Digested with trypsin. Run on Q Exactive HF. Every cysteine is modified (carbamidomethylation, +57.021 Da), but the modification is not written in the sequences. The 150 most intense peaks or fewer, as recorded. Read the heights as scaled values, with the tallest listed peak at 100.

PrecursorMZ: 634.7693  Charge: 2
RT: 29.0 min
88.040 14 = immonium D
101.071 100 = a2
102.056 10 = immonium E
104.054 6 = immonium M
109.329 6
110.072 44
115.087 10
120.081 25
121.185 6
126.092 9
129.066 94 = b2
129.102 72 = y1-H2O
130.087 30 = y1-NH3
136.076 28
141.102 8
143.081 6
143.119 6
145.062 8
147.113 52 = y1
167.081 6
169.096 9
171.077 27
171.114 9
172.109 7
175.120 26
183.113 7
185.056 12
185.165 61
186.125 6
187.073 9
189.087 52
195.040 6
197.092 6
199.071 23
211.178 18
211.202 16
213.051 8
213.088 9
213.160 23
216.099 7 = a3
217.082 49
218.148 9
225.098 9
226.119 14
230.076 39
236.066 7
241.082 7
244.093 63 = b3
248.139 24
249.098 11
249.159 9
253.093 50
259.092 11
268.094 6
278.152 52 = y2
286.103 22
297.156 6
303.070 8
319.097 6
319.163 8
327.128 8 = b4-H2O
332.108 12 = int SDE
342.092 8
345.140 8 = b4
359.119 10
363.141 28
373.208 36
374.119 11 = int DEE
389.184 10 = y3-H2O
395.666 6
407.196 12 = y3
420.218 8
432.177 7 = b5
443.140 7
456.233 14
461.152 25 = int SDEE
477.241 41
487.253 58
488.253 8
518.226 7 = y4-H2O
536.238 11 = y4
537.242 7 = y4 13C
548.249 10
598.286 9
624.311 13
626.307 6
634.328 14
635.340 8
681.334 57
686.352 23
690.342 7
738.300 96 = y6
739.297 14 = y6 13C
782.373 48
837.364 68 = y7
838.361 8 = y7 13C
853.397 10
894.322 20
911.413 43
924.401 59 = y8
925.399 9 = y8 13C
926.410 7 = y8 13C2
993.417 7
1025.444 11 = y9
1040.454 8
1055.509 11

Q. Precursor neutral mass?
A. By the relation M = (m/z − 1.00728) × 2, M is 1267.524 Da.

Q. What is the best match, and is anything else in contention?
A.
  GADTSVSDEEMK: 99%